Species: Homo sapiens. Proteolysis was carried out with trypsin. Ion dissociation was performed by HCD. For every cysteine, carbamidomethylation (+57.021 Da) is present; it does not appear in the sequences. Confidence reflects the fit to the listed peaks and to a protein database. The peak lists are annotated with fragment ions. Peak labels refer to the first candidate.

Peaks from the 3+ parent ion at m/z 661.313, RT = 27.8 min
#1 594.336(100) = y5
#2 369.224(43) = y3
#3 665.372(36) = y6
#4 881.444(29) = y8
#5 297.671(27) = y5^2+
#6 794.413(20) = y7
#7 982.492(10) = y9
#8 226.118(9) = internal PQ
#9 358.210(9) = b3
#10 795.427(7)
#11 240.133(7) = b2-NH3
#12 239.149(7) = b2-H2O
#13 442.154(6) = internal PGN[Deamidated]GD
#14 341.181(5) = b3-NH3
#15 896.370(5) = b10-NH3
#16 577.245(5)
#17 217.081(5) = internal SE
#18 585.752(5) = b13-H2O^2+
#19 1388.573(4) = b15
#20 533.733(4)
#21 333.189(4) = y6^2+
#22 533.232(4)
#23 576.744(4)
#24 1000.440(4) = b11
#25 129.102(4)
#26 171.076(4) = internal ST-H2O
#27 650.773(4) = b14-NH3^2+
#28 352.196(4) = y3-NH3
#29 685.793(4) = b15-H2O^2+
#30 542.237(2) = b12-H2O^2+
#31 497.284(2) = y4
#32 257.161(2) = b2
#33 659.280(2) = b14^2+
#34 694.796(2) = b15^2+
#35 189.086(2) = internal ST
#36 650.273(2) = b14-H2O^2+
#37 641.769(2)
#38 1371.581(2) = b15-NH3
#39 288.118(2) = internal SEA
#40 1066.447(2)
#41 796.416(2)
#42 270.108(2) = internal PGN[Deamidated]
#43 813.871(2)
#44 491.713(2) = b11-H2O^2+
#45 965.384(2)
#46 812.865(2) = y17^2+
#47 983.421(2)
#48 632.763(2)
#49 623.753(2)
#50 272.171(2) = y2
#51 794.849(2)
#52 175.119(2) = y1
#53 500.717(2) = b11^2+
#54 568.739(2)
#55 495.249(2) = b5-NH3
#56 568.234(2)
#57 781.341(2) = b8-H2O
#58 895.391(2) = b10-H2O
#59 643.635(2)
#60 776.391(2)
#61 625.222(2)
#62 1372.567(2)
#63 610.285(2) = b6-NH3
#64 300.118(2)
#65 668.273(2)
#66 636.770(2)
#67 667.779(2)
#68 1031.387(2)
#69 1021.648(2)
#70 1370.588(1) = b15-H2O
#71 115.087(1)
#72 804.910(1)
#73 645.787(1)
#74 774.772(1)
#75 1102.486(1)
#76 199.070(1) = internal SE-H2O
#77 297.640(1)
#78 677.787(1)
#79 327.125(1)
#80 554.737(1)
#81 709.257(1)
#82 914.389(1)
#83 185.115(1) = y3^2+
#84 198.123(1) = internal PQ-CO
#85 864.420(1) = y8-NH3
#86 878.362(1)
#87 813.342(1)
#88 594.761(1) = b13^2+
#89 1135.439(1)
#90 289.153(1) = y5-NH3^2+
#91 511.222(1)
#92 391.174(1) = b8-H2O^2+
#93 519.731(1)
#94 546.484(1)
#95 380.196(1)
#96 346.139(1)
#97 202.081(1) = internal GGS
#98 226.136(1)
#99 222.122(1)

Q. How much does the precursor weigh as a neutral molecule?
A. 1980.917 Da, which is the difference m/z − 1.00728 multiplied by 3.

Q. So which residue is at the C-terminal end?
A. Arginine [R].

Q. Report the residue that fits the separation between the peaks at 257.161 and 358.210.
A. Difference 101.049, in line with threonine (T) (residue mass 101.048).

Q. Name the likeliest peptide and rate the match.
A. QKTPGN[Deamidated]GDGGSTSEAPQPPR
ID confidence: 99%

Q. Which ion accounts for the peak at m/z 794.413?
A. It is y7 at m/z 794.413: the last 7 residues (EAPQPPR), charge 1+.

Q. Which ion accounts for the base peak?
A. Identity of m/z 594.336: y5 - the last 5 residues (PQPPR), charge 1+.

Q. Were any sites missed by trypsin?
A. Count: 1. Location: after K2.

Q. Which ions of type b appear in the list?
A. b2, b3, b11, b13, b14 and b15.